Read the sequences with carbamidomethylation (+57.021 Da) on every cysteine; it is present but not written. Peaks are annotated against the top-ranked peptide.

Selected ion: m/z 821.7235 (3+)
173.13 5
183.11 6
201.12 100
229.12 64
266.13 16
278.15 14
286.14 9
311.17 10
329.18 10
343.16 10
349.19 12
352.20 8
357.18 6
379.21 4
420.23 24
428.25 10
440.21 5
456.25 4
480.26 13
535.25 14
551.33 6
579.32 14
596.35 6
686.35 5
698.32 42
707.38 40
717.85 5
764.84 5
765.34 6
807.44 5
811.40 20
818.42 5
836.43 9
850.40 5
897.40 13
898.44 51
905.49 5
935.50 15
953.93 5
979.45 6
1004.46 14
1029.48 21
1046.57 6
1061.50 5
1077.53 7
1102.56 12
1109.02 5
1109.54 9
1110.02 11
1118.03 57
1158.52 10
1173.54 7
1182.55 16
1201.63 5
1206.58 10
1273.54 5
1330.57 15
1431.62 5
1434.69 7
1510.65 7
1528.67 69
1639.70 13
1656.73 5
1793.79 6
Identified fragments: a2 = 201.12; b2 = 229.12; HQ internal = 266.13; y2 = 278.15; b3 = 286.14; GGIT internal = 329.18; b4 = 343.16; y3 = 349.19; TLH internal = 352.20; EGGI internal = 357.18; LHQ internal = 379.21; y4 = 420.23; a5 = 428.25; b5 = 456.25; TLHQ internal = 480.26; y5 = 535.25; y6 = 698.32; b14^2+ = 717.85; y14^2+ = 764.84; y14^2+ iso1 = 765.34; b8 = 807.44; y7 = 811.40; y16^2+ = 897.40; y8 = 898.44; b9 = 935.50; y17^2+ = 953.93; y18^2+ = 1004.46; y9 = 1029.48; y21-H2O^2+ = 1109.02; y21^2+ = 1118.03; y10 = 1158.52; y22-H2O^2+ = 1173.54; y22^2+ = 1182.55; y11 = 1273.54; y12 = 1330.57; y13 = 1431.62; b14 = 1434.69; y14-H2O = 1510.65; y14 = 1528.67; y15-NH3 = 1639.70; y15 = 1656.73; y16 = 1793.79
First choice: VEGGITLHQPTGDEMSIYDAAMK
Match confidence: confident, 99%
Modified residues: none | Mass error: +1.2 ppm | Bond coverage: 21 of 22 | Protein match: Aconitate hydratase (acnA, Q0K8F1) | Residues: 742-764 | Taxon: Cupriavidus necator | Neutral mass: 2462.149 Da | Order not shown by the fragments: M22-K23

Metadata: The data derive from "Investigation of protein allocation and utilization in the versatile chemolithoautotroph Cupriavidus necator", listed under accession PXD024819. The sample was sourced from Cupriavidus necator H16. The sample: strain: H16 (DSM 428); genome: GCA_000009285.2; material: whole cells; setting: chemostat steady state; medium: minimal medium, ammonium limitation (fructose carbon source); dilution rate: 0.25 per hour. The proteins underwent trypsin digestion. Instrument: Q Exactive HF (fragmentation by HCD).